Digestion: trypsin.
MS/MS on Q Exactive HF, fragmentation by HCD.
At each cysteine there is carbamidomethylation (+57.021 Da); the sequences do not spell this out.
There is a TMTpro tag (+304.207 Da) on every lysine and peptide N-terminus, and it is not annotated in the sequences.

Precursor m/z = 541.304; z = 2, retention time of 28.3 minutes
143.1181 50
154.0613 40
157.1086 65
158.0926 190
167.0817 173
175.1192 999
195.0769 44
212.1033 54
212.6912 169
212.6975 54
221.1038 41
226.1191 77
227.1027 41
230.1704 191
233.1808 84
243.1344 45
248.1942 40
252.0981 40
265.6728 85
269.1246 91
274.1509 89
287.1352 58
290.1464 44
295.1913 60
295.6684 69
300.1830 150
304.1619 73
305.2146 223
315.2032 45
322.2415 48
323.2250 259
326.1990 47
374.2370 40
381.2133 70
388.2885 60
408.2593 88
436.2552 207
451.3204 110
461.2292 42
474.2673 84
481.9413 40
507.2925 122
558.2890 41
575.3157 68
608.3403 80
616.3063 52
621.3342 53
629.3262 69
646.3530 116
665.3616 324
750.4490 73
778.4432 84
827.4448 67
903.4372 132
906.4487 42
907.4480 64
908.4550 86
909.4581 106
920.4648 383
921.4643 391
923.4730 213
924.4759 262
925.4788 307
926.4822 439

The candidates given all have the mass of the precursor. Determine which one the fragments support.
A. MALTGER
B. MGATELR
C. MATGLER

C
Matched b and y ion counts: 7 for A, 4 for B and 10 for C.

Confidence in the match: 99%
Annotated peaks: [(157.1086, "y1-H2O"), (158.0926, "y1-NH3"), (175.1192, "y1"), (287.1352, "y2-NH3"), (304.1619, "y2"), (305.2146, "intact tag"), (408.2593, "a1"), (436.2552, "b1"), (474.2673, "y4"), (507.2925, "b2"), (558.2890, "y5-NH3"), (575.3157, "y5"), (608.3403, "b3"), (629.3262, "y6-NH3"), (646.3530, "y6"), (665.3616, "b4"), (750.4490, "a5"), (778.4432, "b5")]